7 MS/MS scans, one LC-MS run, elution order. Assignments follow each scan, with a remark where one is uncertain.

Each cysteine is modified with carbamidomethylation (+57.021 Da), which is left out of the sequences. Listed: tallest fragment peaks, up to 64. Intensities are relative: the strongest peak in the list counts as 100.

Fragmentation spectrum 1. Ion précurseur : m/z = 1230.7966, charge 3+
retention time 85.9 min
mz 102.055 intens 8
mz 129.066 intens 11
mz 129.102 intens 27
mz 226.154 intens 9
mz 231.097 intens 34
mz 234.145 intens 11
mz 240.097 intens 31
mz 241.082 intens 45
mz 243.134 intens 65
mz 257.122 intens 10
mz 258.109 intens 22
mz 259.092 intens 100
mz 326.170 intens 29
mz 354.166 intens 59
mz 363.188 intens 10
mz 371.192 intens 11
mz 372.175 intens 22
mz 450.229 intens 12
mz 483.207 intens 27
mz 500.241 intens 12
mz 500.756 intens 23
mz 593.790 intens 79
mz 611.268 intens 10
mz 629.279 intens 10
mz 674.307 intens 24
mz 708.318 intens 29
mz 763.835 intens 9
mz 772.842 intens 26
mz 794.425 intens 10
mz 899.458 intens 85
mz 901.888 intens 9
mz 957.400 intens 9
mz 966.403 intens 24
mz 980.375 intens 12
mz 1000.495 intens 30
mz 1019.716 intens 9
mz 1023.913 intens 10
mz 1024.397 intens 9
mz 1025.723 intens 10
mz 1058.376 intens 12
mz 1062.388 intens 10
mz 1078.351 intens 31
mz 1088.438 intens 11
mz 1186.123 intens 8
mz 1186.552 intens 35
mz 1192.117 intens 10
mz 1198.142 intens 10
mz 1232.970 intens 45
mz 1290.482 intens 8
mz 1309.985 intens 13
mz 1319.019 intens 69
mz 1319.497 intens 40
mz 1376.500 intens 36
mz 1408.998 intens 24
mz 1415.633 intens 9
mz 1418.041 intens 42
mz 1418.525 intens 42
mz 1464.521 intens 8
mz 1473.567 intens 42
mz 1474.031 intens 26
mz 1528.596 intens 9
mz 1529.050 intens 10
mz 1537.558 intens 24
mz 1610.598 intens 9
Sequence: EELEQQT[Phospho]DGDCEEDEEEENDGETPKSSHEKS with an M+1 precursor (confidence 98%)
Annotation: {"259.092": "b2", "899.458": "y8", "593.790": "y11^2", "1319.019": "y23^2", "243.134": "int EL", "354.166": "b3-18", "1232.970": "y21^2", "241.082": "b2-18", "1418.041": "y25-98^2", "1376.500": "y24^2", "1186.552": "y11", "231.097": "a2", "240.097": "int EQ-18", "1000.495": "y9", "708.318": "y13^2", "483.207": "b4-18", "772.842": "y14^2", "966.403": "y17^2", "674.307": "y6", "500.756": "y9^2", "372.175": "b3", "258.109": "int EQ", "1309.985": "y23-18^2", "450.229": "y8^2", "500.241": "y4", "1088.438": "y19^2", "371.192": "int LEQ", "234.145": "y2", "629.279": "b5", "1023.913": "y18^2", "363.188": "y3", "257.122": "int QQ", "611.268": "b5-18", "226.154": "int PK", "763.835": "y14-18^2", "1415.633": "y13", "1610.598": "y28-98^2", "957.400": "y17-18^2", "901.888": "y16^2", "102.055": "a1", "1290.482": "y22^2"}

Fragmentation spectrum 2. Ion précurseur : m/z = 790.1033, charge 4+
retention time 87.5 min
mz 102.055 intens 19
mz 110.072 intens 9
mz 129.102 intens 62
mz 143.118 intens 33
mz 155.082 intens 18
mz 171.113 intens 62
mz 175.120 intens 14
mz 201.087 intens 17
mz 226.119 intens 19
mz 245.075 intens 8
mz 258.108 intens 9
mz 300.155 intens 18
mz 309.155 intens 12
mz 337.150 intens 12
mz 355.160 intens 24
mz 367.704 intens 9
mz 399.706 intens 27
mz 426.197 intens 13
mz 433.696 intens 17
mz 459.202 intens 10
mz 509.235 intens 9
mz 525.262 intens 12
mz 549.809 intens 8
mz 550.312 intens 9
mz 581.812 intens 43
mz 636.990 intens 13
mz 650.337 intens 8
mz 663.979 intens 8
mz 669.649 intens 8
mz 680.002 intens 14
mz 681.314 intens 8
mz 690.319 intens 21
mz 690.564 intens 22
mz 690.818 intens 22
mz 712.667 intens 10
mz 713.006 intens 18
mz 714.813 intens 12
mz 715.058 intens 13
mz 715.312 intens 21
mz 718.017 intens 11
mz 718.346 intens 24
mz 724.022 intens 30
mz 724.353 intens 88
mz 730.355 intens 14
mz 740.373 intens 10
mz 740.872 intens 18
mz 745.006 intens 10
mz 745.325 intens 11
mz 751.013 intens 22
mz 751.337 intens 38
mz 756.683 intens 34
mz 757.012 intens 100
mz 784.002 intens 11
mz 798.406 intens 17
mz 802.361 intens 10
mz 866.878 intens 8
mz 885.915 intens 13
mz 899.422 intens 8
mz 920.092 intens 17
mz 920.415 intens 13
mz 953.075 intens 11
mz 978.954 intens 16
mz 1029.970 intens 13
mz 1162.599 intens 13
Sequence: VAEPGAEATSSTGEES[Phospho]GSEHPPAVPM[Oxidation]HNKR with an M+2 precursor (confidence 60%); VAEPGAEATSSTGEESGS[Phospho]EHPPAVPM[Oxidation]HNKR with an M+2 precursor (confidence 30%)
Annotation under the best match: {"171.113": "b2", "581.812": "y10^2", "143.118": "a2", "399.706": "y6^2", "355.160": "int AEPG", "715.312": "y27^4 M+2", "102.055": "E immonium", "226.119": "int PGA", "300.155": "b3", "798.406": "y6", "978.954": "y18-98^2", "175.120": "y1", "885.915": "y16-98^2", "715.058": "y27^4 M+1", "426.197": "int PGAEA", "1162.599": "y10", "525.262": "b6", "714.813": "y27^4", "258.108": "int GAE", "550.312": "y10-64^2 M+1", "110.072": "H immonium", "367.704": "y6-64^2", "650.337": "y11^2", "549.809": "y10-64^2"}

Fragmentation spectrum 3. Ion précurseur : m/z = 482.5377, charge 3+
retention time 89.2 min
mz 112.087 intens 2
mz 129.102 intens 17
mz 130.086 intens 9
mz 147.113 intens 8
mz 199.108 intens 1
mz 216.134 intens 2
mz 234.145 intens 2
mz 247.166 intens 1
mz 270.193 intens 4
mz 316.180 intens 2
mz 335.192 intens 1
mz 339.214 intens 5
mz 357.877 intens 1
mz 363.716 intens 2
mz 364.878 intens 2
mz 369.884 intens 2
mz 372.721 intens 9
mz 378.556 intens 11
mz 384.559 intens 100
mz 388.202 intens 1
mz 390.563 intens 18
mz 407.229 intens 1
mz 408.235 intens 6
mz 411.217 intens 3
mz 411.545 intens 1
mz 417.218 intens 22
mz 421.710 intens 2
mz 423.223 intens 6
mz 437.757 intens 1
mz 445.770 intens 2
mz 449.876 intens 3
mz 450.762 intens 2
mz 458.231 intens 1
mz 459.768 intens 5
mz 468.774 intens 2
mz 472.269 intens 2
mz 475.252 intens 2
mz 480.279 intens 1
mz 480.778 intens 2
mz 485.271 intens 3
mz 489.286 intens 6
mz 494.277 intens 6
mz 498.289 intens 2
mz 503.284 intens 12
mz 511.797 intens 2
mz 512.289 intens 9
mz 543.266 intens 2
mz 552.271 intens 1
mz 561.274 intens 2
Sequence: RLS[Phospho]S[Phospho]LRAS[Phospho]TSK (confidence 90%); RLS[Phospho]S[Phospho]LRAST[Phospho]SK (confidence 5%)
Annotation under the best match: {"129.102": "y1-18", "130.086": "y1-17", "372.721": "y7-98^2", "147.113": "y1", "339.214": "b3-98", "270.193": "b2", "449.876": "precursor-98^3", "234.145": "y2", "216.134": "y2-18", "475.252": "y5-98", "421.710": "y7^2", "112.087": "R-17 immonium", "316.180": "y6-98^2", "335.192": "y3", "388.202": "b6-98^2"}

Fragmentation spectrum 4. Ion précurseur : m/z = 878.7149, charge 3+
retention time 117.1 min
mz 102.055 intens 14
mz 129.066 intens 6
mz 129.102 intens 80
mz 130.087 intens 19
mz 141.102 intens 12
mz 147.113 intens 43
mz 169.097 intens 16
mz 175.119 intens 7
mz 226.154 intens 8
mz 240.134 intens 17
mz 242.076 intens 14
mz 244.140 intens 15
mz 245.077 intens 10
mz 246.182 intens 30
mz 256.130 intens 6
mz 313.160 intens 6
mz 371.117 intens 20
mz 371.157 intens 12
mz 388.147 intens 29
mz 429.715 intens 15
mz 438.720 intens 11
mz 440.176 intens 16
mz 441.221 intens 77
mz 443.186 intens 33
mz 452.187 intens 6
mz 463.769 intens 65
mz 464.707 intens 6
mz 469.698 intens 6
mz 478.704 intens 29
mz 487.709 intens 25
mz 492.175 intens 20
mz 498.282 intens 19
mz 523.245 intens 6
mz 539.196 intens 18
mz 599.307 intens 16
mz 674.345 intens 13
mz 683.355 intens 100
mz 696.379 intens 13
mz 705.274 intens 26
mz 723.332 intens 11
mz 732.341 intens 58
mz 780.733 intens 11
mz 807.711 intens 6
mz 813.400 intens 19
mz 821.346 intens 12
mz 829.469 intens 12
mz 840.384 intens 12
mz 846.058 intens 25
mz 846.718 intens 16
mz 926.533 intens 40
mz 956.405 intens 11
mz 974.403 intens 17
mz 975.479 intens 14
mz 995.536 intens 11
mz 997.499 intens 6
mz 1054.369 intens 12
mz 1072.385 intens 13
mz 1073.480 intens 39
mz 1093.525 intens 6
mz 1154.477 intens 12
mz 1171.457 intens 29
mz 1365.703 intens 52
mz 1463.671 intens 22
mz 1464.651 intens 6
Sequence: RSS[Phospho]QPS[Phospho]PTAVPASDS[Phospho]PPTKQEVK (confidence 80%); RS[Phospho]SQPS[Phospho]PTAVPASDS[Phospho]PPTKQEVK (confidence 15%)
Annotation under the best match: {"683.355": "y13-98^2", "129.102": "y1-18", "441.221": "b4-98", "463.769": "y8^2", "732.341": "y13^2", "1365.703": "y13-98", "147.113": "y1", "926.533": "y8", "1073.480": "b10-98", "246.182": "y2", "1171.457": "b10", "705.274": "b6-98", "487.709": "b9-98^2", "846.058": "precursor-98^3", "1463.671": "y13", "492.175": "b8-18^2", "498.282": "y9-98^2", "130.087": "y1-17", "539.196": "b4", "974.403": "b9-98", "599.307": "y11-98^2", "169.097": "int PA", "244.140": "b2", "102.055": "E immonium", "1072.385": "b9", "371.157": "int PASD", "829.469": "y7", "141.102": "int PA-28", "1054.369": "b9-18", "723.332": "y13-18^2", "995.536": "y9-98", "1093.525": "y9", "452.187": "b8-98^2", "256.130": "int PAS", "313.160": "b3-98"}

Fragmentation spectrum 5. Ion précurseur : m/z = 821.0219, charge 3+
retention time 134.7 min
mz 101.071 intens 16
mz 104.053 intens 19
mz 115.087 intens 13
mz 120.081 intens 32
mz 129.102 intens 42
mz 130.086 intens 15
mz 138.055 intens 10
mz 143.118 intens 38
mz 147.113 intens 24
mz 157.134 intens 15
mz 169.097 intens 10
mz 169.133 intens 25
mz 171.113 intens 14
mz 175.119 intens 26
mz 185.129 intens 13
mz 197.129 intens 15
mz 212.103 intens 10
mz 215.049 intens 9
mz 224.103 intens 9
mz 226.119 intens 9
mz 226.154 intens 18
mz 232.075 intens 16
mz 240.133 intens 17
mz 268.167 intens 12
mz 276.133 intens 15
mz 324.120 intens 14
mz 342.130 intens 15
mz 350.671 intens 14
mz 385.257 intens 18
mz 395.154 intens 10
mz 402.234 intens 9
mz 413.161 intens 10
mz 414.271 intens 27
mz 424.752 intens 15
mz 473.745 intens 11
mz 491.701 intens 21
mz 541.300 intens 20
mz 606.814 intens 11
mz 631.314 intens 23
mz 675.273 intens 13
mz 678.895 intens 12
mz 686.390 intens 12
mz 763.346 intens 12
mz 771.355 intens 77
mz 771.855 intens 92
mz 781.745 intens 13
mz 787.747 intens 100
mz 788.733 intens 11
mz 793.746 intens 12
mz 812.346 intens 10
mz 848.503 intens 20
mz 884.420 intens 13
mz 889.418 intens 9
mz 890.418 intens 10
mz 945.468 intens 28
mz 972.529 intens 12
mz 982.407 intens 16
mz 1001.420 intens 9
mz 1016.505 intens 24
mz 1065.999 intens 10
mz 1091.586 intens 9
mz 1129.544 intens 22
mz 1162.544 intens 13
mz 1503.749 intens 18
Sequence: ALSSAVQASPTS[Phospho]PGGSPSS[Phospho]PSSGQR with an M+1 precursor (confidence 15%); ALSSAVQASPTSPGGS[Phospho]PSS[Phospho]PSSGQR with an M+1 precursor (confidence 10%)
Annotation under the best match: {"175.119": "y1", "631.314": "y6", "491.701": "y9^2", "101.071": "Q immonium", "982.407": "y9", "157.134": "a2", "350.671": "y7-98^2", "675.273": "y14-98^2", "185.129": "b2", "884.420": "y9-98"}

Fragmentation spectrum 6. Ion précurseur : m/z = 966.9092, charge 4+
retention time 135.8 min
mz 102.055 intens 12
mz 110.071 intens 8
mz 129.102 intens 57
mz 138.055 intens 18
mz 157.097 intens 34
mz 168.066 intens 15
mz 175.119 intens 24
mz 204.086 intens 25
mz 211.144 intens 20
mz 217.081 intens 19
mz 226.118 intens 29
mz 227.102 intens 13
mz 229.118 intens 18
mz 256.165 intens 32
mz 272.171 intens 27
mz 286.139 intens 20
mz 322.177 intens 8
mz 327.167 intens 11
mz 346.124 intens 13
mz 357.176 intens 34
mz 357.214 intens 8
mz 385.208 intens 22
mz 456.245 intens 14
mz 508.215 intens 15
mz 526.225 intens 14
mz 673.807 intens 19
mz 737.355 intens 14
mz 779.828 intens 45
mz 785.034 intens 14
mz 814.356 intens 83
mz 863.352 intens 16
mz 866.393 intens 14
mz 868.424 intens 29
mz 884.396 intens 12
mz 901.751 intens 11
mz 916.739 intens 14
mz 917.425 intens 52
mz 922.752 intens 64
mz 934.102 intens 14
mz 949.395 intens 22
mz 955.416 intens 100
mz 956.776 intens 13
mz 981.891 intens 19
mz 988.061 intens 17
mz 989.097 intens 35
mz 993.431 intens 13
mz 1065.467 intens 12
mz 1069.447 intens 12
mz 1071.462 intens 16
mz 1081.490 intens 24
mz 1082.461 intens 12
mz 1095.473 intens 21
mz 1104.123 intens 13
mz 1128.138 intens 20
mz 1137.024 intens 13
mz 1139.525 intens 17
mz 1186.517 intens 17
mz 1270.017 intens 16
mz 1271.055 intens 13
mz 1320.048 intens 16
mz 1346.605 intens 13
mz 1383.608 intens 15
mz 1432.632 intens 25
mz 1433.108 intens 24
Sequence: VGVEASEETPQTSSSSARPGT[Phospho]PS[Phospho]DHQSQEASQFER with an M+1 precursor (confidence 60%)
Annotation: {"814.356": "y14-98^2", "129.102": "a2", "157.097": "b2", "357.176": "int GVEA", "256.165": "b3", "226.118": "y3^2", "1081.490": "y9", "175.119": "y1", "385.208": "b4", "1095.473": "y19-98^2", "286.139": "int GVE", "673.807": "y11^2", "863.352": "y14^2", "1320.048": "y24-98^2", "456.245": "b5", "866.393": "y7", "737.355": "y6", "346.124": "int SEE", "1346.605": "y11", "884.396": "b9-18", "102.055": "E immonium", "327.167": "int TPQ", "357.214": "a4", "110.071": "H immonium"}

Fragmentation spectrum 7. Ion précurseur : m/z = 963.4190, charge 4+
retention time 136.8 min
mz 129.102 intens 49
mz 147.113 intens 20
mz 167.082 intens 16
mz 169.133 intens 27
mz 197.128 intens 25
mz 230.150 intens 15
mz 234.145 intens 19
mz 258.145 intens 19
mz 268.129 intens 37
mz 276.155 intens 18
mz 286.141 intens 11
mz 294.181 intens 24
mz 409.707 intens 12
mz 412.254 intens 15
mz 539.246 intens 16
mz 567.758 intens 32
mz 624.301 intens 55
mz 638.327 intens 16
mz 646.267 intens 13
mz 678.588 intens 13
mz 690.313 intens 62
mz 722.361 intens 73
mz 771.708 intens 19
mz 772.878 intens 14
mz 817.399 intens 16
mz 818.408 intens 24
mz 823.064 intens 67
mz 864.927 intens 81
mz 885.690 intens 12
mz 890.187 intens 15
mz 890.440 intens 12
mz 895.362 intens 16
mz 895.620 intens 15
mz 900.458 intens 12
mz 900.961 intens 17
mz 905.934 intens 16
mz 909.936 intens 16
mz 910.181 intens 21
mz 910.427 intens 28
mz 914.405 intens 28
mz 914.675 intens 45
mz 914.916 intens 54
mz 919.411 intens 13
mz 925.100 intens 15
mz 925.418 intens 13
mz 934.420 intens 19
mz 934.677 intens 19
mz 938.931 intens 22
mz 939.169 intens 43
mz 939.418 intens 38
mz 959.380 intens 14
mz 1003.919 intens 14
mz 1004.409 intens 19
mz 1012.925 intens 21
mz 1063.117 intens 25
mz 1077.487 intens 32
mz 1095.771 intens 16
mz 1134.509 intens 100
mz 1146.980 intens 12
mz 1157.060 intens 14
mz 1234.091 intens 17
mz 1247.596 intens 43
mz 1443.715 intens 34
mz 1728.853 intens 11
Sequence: KTS[Phospho]IKSHMS[Phospho]GS[Phospho]PGPGGSNTAPSTPVIGGSDKPGMEEK (confidence 40%); KTS[Phospho]IKS[Phospho]HMSGS[Phospho]PGPGGSNTAPSTPVIGGSDKPGMEEK (confidence 25%); KTSIKS[Phospho]HMS[Phospho]GS[Phospho]PGPGGSNTAPSTPVIGGSDKPGMEEK (confidence 10%); KTS[Phospho]IKS[Phospho]HMS[Phospho]GSPGPGGSNTAPSTPVIGGSDKPGMEEK (confidence 5%)
Annotation under the best match: {"1134.509": "y11", "864.927": "y17^2", "722.361": "y14^2", "823.064": "y26^3", "690.313": "y6", "624.301": "y12^2", "129.102": "y1-18", "1247.596": "y12", "268.129": "int PST-18", "1443.715": "y14", "567.758": "y11^2", "1077.487": "y10", "169.133": "int PV-28", "197.128": "int PV", "818.408": "y7", "938.931": "precursor-98^4", "1012.925": "b20-98^2", "147.113": "y1", "258.145": "y2-18", "771.708": "y24^3", "276.155": "y2", "1234.091": "y26^2", "539.246": "y10^2", "638.327": "b5", "412.254": "b4-98", "230.150": "b2", "1157.060": "y24^2", "772.878": "y15^2", "409.707": "y7^2", "1728.853": "y17", "286.141": "int PST"}

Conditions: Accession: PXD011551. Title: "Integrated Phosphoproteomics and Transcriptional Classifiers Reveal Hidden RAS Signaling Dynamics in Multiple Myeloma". The sample is from Homo sapiens. Conditions of this sample: health: multiple myeloma; strain: MM.1S; extract: phosphopeptide enrichment (Fe3+-IMAC). Enzymatic digestion was performed using trypsin. MS2 spectra: HCD, acquired on Q Exactive Plus.